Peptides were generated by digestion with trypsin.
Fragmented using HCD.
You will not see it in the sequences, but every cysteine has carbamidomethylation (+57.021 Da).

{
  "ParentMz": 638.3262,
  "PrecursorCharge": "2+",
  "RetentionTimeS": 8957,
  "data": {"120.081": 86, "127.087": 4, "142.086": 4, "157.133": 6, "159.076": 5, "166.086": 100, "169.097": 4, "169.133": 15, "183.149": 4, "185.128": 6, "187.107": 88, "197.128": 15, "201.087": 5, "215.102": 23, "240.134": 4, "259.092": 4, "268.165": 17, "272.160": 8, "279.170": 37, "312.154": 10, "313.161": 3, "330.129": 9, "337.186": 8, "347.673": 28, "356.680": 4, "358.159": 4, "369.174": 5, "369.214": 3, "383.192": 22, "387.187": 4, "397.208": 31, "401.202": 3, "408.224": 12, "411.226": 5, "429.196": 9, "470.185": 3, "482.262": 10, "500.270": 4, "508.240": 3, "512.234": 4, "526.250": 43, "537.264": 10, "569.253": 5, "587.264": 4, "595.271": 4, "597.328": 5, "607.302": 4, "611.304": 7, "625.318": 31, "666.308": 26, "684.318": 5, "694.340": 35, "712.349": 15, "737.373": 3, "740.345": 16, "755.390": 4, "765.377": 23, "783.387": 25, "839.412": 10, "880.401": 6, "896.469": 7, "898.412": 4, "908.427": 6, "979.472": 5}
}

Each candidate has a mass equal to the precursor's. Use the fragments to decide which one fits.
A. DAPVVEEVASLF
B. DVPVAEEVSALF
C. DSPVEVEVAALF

B; DVPVAEEVSALF. The counts of b and y ions that match are 7 for A, 9 for B and 2 for C.

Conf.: 99%
Annotation:
- 120.081: imm. F
- 157.133: AL-CO internal
- 159.076: SA internal
- 166.086: y_1
- 169.133: VP-CO internal
- 185.128: AL internal
- 187.107: a_2
- 197.128: VP internal
- 201.087: AE internal
- 215.102: b_2
- 259.092: EE internal
- 268.165: PVA internal
- 272.160: SAL internal
- 279.170: y_2
- 312.154: b_3
- 330.129: AEE internal
- 358.159: EEV internal
- 387.187: EVSA internal
- 397.208: PVAE internal
- 411.226: b_4
- 429.196: VAEE internal
- 482.262: b_5
- 526.250: PVAEE internal
- 611.304: b_6
- 625.318: PVAEEV internal
- 712.349: a_7
- 740.345: b_7
- 839.412: b_8
- 908.427: b_9-H2O
- 979.472: b_10-H2O